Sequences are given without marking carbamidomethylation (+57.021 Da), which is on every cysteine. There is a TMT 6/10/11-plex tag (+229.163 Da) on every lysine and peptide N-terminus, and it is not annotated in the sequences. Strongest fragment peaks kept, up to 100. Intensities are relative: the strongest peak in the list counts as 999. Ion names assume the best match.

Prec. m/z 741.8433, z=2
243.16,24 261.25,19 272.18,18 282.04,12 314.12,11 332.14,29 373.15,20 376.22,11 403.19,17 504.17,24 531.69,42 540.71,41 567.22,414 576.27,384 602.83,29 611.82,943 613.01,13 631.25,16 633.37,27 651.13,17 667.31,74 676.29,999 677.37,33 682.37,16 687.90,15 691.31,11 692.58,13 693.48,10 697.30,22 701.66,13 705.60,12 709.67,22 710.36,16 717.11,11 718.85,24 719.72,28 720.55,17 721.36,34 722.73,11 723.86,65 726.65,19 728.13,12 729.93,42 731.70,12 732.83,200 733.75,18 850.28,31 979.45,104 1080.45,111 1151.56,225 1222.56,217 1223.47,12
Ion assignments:
- 332.14: y3 +AEL
- 403.19: y4 +A
- 504.17: y5 +T
- 633.37: y6 +E
- 721.36: b4
- 850.28: b5 +E
- 979.45: b6 +E
- 1080.45: b7 +T
- 1151.56: b8 +A
- 1222.56: b9 +A
- 243.16: y2-H2O
- 732.83: parent-H2O²⁺
- 1223.47: b9 M+1
Putative peptide: M[Oxidation]DTQEETAAEL
Estimated confidence: 0.99
Modifications: oxidation on M1
Chemical formula: C57[13C]4H100N13[15N]O26S
Calculated mass: 1481.6758 Da
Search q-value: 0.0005
Specificity: one end was not made by the enzyme

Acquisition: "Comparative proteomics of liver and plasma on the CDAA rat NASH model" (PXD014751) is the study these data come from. The origin of the sample is Rattus norvegicus. Proteins were digested with trypsin. Instrument: Orbitrap Fusion Lumos (fragmentation by CID). Fragment m/z values are accurate only to about 0.5.